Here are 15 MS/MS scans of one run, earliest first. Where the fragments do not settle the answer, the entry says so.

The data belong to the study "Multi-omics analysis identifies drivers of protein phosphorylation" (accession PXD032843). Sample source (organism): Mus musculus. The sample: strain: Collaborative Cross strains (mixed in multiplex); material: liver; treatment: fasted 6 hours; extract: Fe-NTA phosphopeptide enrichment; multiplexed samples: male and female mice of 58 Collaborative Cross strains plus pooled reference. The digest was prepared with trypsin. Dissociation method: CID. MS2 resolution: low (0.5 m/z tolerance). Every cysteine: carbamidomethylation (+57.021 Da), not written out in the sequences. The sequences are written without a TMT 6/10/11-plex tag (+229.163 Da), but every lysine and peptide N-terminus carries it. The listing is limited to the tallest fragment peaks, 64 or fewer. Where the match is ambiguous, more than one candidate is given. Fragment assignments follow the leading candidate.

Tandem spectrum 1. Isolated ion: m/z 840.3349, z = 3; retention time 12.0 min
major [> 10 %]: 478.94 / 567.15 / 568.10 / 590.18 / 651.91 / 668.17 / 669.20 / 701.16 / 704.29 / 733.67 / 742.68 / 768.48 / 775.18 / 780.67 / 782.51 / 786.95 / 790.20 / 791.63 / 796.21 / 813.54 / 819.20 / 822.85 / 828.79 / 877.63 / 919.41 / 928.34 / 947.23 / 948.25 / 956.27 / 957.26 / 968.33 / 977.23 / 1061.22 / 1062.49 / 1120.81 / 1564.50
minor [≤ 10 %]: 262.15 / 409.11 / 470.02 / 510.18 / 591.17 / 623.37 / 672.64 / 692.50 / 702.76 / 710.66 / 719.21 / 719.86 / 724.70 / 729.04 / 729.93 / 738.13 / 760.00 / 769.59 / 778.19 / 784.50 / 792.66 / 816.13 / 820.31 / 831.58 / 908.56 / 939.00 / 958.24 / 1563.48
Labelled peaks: 262.15 y2, 409.11 y3, 510.18 y4, 567.15 y5, 568.10 y5 isotope, 590.18 b3, 591.17 b3 isotope, 623.37 b9-H3PO4^2, 651.91 b10-H3PO4^2, 668.17 y6, 669.20 y6 isotope, 672.64 b9^2, 701.16 b10^2, 704.29 b4, 733.67 b11-H3PO4^2, 738.13 y13-H3PO4^2, 782.51 b11^2, 786.95 y13^2, 796.21 y7, 813.54 b12-H3PO4^2, 819.20 b5, 820.31 b5 isotope, 877.63 b13-H3PO4^2, 919.41 a6, 928.34 b14-H3PO4^2, 947.23 b6, 948.25 b6 isotope, 956.27 y8, 977.23 b14^2, 1061.22 b7, 1120.81 b17-H2O^2 or b17-NH3^2, 1563.48 b11
Rank 1: CTVNDQNS(ph)DGYCQTGTM(ox)SR, secure

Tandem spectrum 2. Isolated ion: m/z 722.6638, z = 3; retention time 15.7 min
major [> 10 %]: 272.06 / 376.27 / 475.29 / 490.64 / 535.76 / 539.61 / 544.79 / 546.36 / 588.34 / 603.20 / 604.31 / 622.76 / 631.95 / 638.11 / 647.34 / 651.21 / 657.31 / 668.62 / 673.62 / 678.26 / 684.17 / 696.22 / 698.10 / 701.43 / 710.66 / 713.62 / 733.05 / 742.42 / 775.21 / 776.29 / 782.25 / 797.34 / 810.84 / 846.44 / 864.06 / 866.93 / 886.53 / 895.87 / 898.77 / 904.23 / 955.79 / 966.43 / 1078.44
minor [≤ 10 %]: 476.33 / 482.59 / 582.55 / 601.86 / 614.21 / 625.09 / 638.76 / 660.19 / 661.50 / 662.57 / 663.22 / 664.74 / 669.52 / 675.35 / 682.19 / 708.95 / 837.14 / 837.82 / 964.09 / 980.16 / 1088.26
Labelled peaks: 376.27 y1, 475.29 y2, 476.33 y2 isotope, 482.59 b6^2, 490.64 b7-H3PO4^2, 539.61 b7^2 or b8-H3PO4^2, 544.79 y9^2, 546.36 y3, 582.55 b9-H3PO4^2, 588.34 b8^2, 601.86 y10^2, 603.20 y4, 604.31 y4 isotope, 622.76 b9-H2O^2, 631.95 b9^2, 647.34 b10-H3PO4^2, 696.22 b10^2, 775.21 y6, 776.29 y6 isotope, 782.25 b12^2, 797.34 b14-H3PO4^2, 810.84 b13^2, 846.44 b14^2, 895.87 b15^2, 904.23 y15^2 or y7, 1078.44 b7
Rank 1: EAHS(ph)DDNPSEGDGAVK, secure

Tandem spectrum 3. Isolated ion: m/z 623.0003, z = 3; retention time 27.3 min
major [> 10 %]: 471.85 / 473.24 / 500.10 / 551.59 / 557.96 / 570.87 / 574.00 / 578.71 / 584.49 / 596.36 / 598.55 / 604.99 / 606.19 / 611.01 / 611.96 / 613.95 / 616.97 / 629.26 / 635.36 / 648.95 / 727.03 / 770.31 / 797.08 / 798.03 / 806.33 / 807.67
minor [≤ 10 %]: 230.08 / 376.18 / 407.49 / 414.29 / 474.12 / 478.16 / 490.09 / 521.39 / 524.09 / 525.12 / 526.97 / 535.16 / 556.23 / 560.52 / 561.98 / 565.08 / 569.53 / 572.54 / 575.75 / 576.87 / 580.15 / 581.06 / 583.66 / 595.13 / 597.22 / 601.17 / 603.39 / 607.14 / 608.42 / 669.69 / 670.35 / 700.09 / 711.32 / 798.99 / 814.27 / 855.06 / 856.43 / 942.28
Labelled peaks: 376.18 y1, 471.85 b7-H3PO4^2, 473.24 y2, 474.12 y2 isotope, 478.16 y6^2, 500.10 b3-H3PO4, 535.16 y7^2, 570.87 y8^2 or b9-H3PO4^2, 580.15 b3-H2O, 616.97 p-H2O^3, 629.26 y3, 635.36 y9^2, 648.95 b10-H3PO4^2, 700.09 b5-H3PO4, 711.32 y4-NH3, 727.03 b4 or y11-H2O^2, 798.03 b5, 798.99 b5 isotope, 814.27 b6-H3PO4, 942.28 b7-H3PO4
Rank 1: S(ph)NSEANQVVRPK, favoured; else SNS(ph)EANQVVRPK, outside chance
The site of the modification is ambiguous.

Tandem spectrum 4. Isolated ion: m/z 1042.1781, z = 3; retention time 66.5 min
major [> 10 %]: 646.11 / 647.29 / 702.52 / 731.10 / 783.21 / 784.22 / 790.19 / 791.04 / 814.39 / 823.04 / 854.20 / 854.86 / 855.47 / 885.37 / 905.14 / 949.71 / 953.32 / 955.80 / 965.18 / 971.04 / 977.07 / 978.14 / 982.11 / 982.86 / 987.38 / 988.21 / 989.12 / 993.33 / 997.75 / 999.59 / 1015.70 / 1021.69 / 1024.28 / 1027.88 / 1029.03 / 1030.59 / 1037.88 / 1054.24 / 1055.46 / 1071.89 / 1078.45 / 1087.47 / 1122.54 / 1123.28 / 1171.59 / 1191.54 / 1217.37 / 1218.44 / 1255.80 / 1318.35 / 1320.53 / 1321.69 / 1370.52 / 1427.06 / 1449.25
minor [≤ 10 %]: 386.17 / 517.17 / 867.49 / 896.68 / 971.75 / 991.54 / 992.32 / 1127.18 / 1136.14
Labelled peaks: 386.17 b1, 517.17 y4, 646.11 y5, 783.21 y6, 784.22 y6 isotope, 790.19 b13-H3PO4^2, 854.20 y7, 854.86 b14-H3PO4^2, 867.49 y15^2 or b6-H2O, 885.37 b6, 953.32 y8, 988.21 y17^2, 1054.24 y9, 1071.89 y18^2, 1122.54 b19-H3PO4^2, 1136.14 b18^2, 1171.59 b19^2, 1217.37 y10, 1255.80 b21-H3PO4^2 or y22-H2O^2, 1318.35 y11, 1321.69 y23^2, 1370.52 y24^2
Rank 1: RPLTTSPS(ph)LEGTQETYTVAHEENVR, outside chance; else RPLTTS(ph)PSLEGTQETYTVAHEENVR, outside chance; else RPLTTSPSLEGT(ph)QETYTVAHEENVR, outside chance; else RPLTT(ph)SPSLEGTQETYTVAHEENVR, outside chance
The site of the modification is ambiguous.

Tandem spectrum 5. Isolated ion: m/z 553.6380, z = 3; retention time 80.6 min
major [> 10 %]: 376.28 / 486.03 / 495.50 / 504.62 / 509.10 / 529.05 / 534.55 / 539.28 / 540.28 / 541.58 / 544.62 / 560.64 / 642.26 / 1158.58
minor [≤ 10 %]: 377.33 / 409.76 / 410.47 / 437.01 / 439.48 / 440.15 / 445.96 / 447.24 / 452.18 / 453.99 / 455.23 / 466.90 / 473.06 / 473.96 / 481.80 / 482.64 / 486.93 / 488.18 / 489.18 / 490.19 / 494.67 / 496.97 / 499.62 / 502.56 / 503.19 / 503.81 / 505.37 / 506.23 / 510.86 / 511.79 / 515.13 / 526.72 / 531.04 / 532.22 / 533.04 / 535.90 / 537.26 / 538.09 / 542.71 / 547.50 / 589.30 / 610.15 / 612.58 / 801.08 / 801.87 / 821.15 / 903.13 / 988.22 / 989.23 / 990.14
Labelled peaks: 376.28 y1, 377.33 y1 isotope, 455.23 b7-H3PO4^2, 495.50 b7-H2O^2, 504.62 b7^2, 511.79 b8-H3PO4^2, 531.04 y7^2, 539.28 y2, 560.64 b8^2, 642.26 b9^2
Rank 1: S(ph)TTTGHLIYK, uncertain; else STT(ph)TGHLIYK, outside chance; else ST(ph)TTGHLIYK, outside chance; else STTT(ph)GHLIYK, outside chance
The site of the modification is ambiguous.

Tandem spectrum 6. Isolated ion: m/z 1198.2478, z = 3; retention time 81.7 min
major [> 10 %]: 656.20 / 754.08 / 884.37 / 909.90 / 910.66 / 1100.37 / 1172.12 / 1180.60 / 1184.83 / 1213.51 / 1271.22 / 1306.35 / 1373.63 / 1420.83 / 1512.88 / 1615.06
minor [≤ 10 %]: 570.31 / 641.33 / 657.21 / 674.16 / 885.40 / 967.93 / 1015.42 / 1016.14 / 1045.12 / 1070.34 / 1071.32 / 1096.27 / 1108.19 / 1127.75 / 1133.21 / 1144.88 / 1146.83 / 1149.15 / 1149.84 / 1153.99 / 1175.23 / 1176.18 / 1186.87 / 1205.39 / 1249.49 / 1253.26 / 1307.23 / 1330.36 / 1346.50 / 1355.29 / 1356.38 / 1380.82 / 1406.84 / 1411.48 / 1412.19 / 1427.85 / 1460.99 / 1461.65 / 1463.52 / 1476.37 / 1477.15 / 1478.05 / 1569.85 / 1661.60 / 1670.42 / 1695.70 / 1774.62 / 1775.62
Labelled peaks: 570.31 y3, 641.33 y4, 656.20 b4-H2O, 674.16 b4, 884.37 y6, 885.40 y6 isotope, 909.90 y14^2, 1015.42 y16^2, 1253.26 y21^2, 1306.35 b23-H3PO4^2, 1355.29 b23^2, 1427.85 b25-H3PO4^2, 1463.52 b26-H3PO4^2, 1774.62 b15, 1775.62 b15 isotope
Rank 1: QNSDPTSEGPGPS(ph)PNPPSWVRPDNEAPPK, uncertain; else QNSDPTS(ph)EGPGPSPNPPSWVRPDNEAPPK, outside chance; else QNSDPT(ph)SEGPGPSPNPPSWVRPDNEAPPK, outside chance; else QNS(ph)DPTSEGPGPSPNPPSWVRPDNEAPPK, outside chance
The site of the modification is ambiguous.

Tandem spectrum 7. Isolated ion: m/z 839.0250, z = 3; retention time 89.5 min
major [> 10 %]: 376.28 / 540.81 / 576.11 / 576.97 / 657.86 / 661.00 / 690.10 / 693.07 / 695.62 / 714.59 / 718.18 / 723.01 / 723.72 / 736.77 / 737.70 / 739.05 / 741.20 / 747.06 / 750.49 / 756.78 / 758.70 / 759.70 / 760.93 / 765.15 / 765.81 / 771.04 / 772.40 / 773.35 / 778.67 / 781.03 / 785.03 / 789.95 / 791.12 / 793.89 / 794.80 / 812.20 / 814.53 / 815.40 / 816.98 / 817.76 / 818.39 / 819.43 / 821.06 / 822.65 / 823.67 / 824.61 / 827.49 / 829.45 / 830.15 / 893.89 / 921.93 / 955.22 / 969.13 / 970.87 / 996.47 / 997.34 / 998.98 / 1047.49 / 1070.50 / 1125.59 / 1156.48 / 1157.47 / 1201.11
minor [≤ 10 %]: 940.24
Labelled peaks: 540.81 b8^2, 657.86 b10^2, 690.10 y6, 773.35 y7-H3PO4, 921.93 b15-H3PO4^2, 970.87 b15^2 or b16-H3PO4^2, 1070.50 y9
Rank 1: GHLDAELDAYMAQT(ph)DPETND, probable

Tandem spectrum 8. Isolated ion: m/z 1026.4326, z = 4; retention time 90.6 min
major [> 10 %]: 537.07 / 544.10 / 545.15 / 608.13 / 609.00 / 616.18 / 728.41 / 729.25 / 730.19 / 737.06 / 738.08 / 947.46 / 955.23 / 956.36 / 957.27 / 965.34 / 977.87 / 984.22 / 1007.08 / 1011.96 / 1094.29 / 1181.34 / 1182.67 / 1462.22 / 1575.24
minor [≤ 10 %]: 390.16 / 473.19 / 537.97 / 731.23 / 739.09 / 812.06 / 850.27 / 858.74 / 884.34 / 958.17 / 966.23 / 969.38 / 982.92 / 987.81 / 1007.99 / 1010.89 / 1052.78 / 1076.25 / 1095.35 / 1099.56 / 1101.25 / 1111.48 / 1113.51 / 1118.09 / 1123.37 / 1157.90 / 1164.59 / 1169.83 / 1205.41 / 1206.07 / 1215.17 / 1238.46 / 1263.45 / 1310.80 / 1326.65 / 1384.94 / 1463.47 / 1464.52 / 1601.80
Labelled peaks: 390.16 y3, 537.07 y4, 537.97 y4 isotope, 608.13 y5, 609.00 y5 isotope, 616.18 b4, 729.25 b5, 730.19 b5 isotope, 737.06 y6, 738.08 y6 isotope, 850.27 y7, 955.23 b7, 956.36 b7 isotope, 965.34 y8, 966.23 y8 isotope, 982.92 b18-H3PO4^2, 1011.96 y17-H2O^2, 1094.29 y9, 1181.34 b9
Rank 1: VTDALPEPEPAGAM(ox)AAS(ph)EEGEEEEDEEDLEAM(ox)QSR, probable

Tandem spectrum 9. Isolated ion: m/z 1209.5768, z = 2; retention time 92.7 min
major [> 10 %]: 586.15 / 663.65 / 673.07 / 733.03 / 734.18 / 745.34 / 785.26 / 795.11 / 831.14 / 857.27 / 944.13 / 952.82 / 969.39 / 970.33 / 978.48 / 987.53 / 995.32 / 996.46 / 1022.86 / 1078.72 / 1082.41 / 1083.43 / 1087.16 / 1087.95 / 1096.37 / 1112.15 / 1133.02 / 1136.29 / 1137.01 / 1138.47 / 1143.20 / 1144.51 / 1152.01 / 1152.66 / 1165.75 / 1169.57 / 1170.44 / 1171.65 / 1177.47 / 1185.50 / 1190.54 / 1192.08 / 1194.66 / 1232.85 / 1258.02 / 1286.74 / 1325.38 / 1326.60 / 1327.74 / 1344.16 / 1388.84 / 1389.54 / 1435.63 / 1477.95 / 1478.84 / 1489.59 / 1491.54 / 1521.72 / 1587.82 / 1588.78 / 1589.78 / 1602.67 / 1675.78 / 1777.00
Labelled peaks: 586.15 b3, 733.03 y7-H3PO4, 785.26 b5, 831.14 y7, 969.39 b7, 970.33 b7 isotope, 995.32 y9-H3PO4, 996.46 y9-H3PO4 isotope, 1022.86 b17-H3PO4^2, 1082.41 b8, 1087.16 b18-H3PO4^2, 1325.38 b10, 1587.82 b12
Rank 1: RAEAQALLQDYVSTQS(ph)AEE, favoured; else RAEAQALLQDYVST(ph)QSAEE, outside chance; else RAEAQALLQDYVS(ph)TQSAEE, outside chance
The site of the modification is ambiguous.

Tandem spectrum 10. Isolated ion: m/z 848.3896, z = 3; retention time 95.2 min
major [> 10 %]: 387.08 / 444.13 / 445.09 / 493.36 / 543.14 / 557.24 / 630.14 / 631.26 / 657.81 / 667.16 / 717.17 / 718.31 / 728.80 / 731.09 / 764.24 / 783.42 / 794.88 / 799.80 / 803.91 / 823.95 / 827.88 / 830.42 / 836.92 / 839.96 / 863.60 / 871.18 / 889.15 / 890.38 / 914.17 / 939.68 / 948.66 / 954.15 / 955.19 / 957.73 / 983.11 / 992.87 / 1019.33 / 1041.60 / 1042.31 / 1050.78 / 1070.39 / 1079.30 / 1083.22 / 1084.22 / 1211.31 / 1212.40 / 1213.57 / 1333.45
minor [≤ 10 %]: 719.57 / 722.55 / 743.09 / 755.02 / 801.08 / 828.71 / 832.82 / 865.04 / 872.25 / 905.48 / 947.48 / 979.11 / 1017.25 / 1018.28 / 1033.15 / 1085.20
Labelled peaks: 387.08 y3, 444.13 y4, 445.09 y4 isotope, 543.14 y5, 630.14 y6, 667.16 y13^2, 717.17 y7, 718.31 y7 isotope, 743.09 b5-H3PO4, 827.88 b12^2, 863.60 b13^2, 865.04 b14-H3PO4^2, 889.15 y9, 914.17 b14^2, 954.15 b6, 957.73 b15^2, 1017.25 y10, 1041.60 b17-H2O^2, 1050.78 b17^2, 1079.30 b18^2, 1083.22 b7, 1084.22 b7 isotope, 1211.31 b8
Rank 1: EEGS(ph)ELEQPFAQATSSVGPDR, secure

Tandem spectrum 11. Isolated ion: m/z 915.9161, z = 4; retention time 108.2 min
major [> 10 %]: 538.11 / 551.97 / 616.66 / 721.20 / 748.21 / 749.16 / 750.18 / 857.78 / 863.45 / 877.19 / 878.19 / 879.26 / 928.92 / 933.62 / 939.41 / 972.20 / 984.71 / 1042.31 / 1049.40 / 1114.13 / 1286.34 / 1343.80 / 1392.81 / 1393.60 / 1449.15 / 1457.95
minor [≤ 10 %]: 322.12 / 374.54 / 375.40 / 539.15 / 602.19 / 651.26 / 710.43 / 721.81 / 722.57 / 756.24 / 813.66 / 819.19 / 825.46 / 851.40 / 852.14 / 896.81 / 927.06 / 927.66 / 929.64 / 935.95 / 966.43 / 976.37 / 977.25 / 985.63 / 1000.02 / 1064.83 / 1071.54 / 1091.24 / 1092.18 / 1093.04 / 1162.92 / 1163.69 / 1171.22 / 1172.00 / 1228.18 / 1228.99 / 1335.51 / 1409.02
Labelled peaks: 322.12 y2, 374.54 y6^2, 538.11 y4, 539.15 y4 isotope, 551.97 b6^2, 616.66 b7^2, 651.26 y5, 721.20 b9^2, 748.21 y6, 749.16 y6 isotope, 877.19 y7, 878.19 b12-H3PO4^2, 927.06 b12^2, 976.37 y8, 984.71 b13^2, 1000.02 b14-H3PO4^2, 1049.40 b14^2, 1064.83 b15-H3PO4^2, 1091.24 y9, 1092.18 y9 isotope, 1171.22 b16^2, 1228.18 b17^2, 1343.80 b20-H3PO4^2, 1392.81 b20^2
Rank 1: LGEESKEPLS(ph)DEDEEDNDDVEPISEFR, probable

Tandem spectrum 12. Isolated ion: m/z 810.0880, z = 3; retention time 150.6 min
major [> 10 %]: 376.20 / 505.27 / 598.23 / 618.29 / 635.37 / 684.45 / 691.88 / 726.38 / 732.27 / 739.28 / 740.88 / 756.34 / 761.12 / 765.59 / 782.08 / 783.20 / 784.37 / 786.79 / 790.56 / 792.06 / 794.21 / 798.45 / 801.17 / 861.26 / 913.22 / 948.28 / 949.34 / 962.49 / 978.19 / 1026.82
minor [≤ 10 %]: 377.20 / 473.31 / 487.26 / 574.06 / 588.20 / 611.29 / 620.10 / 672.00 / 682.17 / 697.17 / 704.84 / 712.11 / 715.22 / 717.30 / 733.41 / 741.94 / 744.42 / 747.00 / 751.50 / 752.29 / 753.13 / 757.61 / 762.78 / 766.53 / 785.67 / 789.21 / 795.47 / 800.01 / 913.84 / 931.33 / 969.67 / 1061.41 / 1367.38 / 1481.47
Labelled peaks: 376.20 y1, 377.20 y1 isotope, 487.26 y2-H2O, 505.27 y2, 598.23 b4, 618.29 y3, 635.37 b10-H3PO4^2, 684.45 b10^2, 691.88 b11-H3PO4^2, 715.22 y4-NH3, 732.27 y4 or y10^2, 740.88 b11^2, 798.45 b6, 800.01 b13-H3PO4^2, 861.26 y5, 913.84 b15-H3PO4^2, 931.33 y6-NH3, 948.28 y6, 949.34 y6 isotope, 962.49 b15^2, 978.19 b16-H3PO4^2, 1026.82 b16^2, 1061.41 y7, 1367.38 b10
Rank 1: APTVSIS(ph)CLELSENLEK, favoured; else APTVS(ph)ISCLELSENLEK, outside chance
The site of the modification is ambiguous.

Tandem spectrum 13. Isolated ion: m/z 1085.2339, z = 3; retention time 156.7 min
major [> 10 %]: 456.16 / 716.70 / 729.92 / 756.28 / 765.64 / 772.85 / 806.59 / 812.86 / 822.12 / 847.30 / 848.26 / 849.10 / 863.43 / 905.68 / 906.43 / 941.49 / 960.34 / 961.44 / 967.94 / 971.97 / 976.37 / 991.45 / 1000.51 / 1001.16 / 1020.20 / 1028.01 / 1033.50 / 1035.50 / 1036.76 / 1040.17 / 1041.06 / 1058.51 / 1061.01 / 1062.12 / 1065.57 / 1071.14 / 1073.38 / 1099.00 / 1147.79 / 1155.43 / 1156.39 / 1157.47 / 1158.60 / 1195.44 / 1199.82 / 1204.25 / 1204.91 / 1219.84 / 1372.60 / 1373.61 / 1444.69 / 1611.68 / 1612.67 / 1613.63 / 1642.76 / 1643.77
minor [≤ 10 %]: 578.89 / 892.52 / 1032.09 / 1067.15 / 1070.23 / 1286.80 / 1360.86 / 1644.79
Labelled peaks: 578.89 y9^2, 729.92 b11^2, 756.28 b6-NH3 or b12-H2O^2, 765.64 b12^2, 772.85 b13-H3PO4^2, 806.59 y14^2, 812.86 b13-H2O^2, 822.12 b13^2, 847.30 y6, 848.26 y6 isotope, 863.43 y15^2, 892.52 b16-H3PO4^2, 905.68 b15^2, 941.49 b16^2, 960.34 y7, 971.97 y17^2, 1000.51 b18-H3PO4^2, 1070.23 y19-H3PO4^2, 1147.79 b20^2, 1156.39 y9, 1157.47 y9 isotope, 1204.25 b21^2, 1372.60 y11, 1373.61 y11 isotope, 1611.68 y14, 1642.76 b13, 1643.77 b13 isotope
Rank 1: RGSGSVDET(ph)LFALPAASEPVIPSSAEK, outside chance; else RGSGS(ph)VDETLFALPAASEPVIPSSAEK, outside chance; else RGS(ph)GSVDETLFALPAASEPVIPSSAEK, outside chance
The site of the modification is ambiguous.

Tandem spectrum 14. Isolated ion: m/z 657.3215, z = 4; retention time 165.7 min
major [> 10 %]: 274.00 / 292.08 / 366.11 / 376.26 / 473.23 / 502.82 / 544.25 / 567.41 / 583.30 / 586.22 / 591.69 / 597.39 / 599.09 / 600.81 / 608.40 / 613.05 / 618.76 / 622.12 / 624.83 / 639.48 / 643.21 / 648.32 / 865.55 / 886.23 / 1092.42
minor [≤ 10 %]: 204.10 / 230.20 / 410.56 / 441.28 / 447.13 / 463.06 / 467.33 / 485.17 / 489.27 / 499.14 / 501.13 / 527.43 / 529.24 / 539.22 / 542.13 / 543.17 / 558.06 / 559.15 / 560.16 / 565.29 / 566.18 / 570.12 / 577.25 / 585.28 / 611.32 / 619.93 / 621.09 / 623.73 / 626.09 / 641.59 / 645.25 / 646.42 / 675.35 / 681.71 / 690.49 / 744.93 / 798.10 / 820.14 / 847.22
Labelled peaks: 376.26 y1, 539.22 y2, 567.41 b9^2, 608.40 y3-H3PO4, 623.73 b10^2, 847.22 y12^2
Rank 1: AAFDDAIAELDTLSEES(ph)YK, outside chance; else AAFDDAIAELDTLS(ph)EESYK, outside chance; else AAFDDAIAELDT(ph)LSEESYK, outside chance
The site of the modification is ambiguous.

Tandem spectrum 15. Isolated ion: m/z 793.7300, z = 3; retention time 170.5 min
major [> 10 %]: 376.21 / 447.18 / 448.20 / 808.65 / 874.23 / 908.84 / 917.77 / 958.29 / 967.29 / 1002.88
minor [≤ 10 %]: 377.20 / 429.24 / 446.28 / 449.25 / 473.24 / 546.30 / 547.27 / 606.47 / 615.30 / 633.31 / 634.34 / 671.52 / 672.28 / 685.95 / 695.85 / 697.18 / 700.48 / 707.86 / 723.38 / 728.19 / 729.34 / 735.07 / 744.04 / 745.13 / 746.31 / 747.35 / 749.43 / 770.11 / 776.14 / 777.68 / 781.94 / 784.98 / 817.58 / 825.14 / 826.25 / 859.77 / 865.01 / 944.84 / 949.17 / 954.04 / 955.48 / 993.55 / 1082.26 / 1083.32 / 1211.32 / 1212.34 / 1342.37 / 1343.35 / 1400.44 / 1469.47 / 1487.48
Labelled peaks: 376.21 y1, 377.20 y1 isotope, 447.18 y2, 448.20 y2 isotope, 546.30 y3, 547.27 y3 isotope, 633.31 y4, 634.34 y4 isotope, 700.48 b9^2, 744.04 b10^2, 746.31 y5, 747.35 y5 isotope, 777.68 y12^2, 808.65 b11-H2O^2 or b11-NH3^2, 817.58 b11^2, 865.01 b12-H2O^2, 874.23 b12^2, 908.84 b13-H2O^2 or b13-NH3^2, 917.77 b14-H3PO4^2 or b13^2, 958.29 b14-H2O^2, 967.29 b14^2, 993.55 b15-H2O^2, 1002.88 b15^2
Rank 1: S(ph)WIEEQEMGSFLSVAK, secure